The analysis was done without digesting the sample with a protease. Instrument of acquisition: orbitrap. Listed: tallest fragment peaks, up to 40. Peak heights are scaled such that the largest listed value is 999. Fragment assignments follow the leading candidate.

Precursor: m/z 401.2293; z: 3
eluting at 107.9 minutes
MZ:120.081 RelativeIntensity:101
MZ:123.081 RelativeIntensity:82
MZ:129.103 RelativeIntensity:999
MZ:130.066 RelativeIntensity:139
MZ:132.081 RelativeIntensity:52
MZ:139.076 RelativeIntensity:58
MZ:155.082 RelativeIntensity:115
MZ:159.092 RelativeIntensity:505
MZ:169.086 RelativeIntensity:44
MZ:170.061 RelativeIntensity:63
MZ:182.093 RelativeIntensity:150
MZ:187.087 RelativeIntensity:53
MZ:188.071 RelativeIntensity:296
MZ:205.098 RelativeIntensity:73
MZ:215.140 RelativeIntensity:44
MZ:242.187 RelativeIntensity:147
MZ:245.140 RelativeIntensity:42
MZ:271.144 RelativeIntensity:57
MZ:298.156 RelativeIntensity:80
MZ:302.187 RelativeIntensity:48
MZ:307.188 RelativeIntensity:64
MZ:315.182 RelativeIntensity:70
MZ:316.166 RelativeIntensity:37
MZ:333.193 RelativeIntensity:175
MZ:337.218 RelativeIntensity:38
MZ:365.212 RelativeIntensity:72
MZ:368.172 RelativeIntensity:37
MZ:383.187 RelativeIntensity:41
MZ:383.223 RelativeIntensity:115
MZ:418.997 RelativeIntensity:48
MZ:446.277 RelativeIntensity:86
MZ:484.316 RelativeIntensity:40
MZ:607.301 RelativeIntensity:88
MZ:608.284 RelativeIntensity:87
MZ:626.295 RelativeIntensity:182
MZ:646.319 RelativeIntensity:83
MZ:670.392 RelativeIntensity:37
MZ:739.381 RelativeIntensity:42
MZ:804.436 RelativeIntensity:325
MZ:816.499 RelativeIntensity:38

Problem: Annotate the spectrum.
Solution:
159.092: immonium W
626.295: b5-NH3
333.193: y2
182.093: b2-H2O
446.277: y3
205.098: y1
315.182: y2-H2O
187.087: y1-H2O
739.381: b6-NH3
484.316: internal KEIL
816.499: y6
670.392: y5-H2O
316.166: y2-NH3
368.172: b3-H2O

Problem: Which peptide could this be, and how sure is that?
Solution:
1) QAWKEILKW (confident)

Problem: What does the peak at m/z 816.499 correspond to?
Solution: m/z: 816.499 | Ion: y6 | Description: the last 6 residues (KEILKW), charge 1+

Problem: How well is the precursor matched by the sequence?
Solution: The theoretical value, m/z 401.2291, yields a relative error of +0.4 ppm.